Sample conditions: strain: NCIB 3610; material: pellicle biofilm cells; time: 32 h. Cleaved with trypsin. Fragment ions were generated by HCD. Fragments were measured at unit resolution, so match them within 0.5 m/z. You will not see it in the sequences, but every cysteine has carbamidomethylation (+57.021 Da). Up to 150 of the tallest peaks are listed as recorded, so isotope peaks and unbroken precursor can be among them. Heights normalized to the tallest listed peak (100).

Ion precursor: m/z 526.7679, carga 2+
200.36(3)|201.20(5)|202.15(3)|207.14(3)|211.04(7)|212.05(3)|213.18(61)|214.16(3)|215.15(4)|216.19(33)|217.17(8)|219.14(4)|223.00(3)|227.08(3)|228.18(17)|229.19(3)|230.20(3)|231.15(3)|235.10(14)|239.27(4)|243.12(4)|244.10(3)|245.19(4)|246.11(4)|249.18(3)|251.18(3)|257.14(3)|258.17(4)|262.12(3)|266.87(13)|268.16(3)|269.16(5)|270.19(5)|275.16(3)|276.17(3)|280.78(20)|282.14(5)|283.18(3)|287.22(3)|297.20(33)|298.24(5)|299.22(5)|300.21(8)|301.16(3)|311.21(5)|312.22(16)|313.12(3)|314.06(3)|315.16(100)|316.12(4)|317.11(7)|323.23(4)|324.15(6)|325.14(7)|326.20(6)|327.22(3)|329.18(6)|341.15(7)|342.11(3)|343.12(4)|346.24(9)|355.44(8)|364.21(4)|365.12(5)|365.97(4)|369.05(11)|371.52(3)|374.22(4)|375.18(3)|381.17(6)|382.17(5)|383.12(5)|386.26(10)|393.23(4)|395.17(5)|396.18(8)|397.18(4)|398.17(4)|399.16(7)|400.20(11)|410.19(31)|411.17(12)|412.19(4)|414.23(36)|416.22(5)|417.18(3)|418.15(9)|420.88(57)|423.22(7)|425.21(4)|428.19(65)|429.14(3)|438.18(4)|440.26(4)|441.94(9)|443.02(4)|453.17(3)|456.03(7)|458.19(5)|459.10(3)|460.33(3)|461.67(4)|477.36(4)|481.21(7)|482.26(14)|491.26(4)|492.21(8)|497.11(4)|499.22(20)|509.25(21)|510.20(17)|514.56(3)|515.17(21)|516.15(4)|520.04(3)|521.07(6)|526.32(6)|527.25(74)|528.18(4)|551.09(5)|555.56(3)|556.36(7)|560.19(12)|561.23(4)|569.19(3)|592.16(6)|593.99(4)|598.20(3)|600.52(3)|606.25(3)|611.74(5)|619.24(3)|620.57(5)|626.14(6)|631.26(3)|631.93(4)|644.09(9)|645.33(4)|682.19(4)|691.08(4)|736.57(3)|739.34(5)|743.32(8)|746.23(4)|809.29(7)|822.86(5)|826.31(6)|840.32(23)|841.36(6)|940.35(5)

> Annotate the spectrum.
418.15 is y3 | 515.17 is y4 | 644.09 is y5 | 743.32 is y6 | 840.32 is y7 | 420.88 is y7^2+ | 213.18 is b2 | 400.20 is y3-H2O | 516.15 is y4 13C | 841.36 is y7 13C

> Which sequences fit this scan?
VLPVEPHMM
How sure: almost certain

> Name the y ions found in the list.
y3, y4, y5, y6 and y7.

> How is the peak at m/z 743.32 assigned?
Ion: y6. m/z: 743.32. Corresponds to the last 6 residues (VEPHMM), charge 1+.

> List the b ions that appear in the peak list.
b2.